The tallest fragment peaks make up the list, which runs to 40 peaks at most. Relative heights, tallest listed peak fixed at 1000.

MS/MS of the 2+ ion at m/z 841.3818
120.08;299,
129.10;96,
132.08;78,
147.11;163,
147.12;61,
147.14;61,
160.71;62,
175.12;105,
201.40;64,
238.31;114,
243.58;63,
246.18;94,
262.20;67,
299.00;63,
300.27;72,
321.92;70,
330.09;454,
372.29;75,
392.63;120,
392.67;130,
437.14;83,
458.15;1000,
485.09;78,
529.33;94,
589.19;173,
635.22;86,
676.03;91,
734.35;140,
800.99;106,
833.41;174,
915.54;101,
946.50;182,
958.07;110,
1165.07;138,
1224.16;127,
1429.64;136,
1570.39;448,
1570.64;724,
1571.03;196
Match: C(pyrocam)WQMFLVNQMDVK (likely)
Precursor neutral mass: 1680.749 Da
Peak labels:
| m/z | ion |
|---|---|
| 120.08 | F immonium |
| 129.10 | y1-H2O |
| 147.11 | y1 |
| 246.18 | y2 |
| 330.09 | b2 |
| 458.15 | b3 |
| 589.19 | b4 |
| 734.35 | y6 |
| 833.41 | y7 |
| 946.50 | y8 |

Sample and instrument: Species: Schistosoma mansoni. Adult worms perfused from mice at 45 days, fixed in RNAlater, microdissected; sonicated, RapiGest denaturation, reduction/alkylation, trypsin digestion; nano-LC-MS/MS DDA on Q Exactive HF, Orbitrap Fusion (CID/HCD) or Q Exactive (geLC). Protease: trypsin.